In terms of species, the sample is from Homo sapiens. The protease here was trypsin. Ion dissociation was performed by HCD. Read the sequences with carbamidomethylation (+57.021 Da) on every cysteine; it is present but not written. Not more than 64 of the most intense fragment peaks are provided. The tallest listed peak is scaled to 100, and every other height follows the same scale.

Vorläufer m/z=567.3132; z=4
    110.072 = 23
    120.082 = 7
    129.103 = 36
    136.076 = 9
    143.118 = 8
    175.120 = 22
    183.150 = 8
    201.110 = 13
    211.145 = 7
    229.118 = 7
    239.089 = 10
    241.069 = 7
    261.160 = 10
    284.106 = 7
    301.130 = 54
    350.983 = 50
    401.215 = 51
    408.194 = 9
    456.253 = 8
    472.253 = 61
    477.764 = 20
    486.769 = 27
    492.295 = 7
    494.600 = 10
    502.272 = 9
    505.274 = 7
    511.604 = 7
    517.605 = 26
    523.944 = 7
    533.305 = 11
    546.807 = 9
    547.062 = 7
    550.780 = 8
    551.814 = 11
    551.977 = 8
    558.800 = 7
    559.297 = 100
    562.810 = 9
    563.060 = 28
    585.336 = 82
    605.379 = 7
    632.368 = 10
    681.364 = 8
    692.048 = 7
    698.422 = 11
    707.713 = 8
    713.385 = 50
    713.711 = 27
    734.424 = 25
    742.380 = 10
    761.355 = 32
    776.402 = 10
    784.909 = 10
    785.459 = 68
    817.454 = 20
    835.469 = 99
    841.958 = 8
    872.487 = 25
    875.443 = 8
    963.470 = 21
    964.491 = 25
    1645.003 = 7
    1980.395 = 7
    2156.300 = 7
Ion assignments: immonium H at 110.072; y1 at 175.120; y3++ at 201.110; y3 at 401.215; y4 at 472.253; b13+++ at 494.600; y9++ at 505.274; prec-H2O++++ at 562.810; prec-NH3++++ at 563.060; y5 at 585.336; y6 at 698.422; y19+++ at 713.385; b14-NH3++ at 776.402; b14++ at 784.909; y7 at 785.459; y8 at 872.487; y17++ at 964.491
Proposed sequence: KPLTSKENVLM(ox)HSSILAPER (99%)
Modifications: oxidation on M11; Chemical formula: C98H168N28O31S; Precursor error: +3.8 ppm; Matched intensity: 38%; Protein: Uncharacterized protein C3orf62 (C3orf62, Q6ZUJ4); Position in protein: 112-131; Measured neutral mass: 2265.224 Da; Stretches of unproven order: P2-L3, T4-M11, P18-E19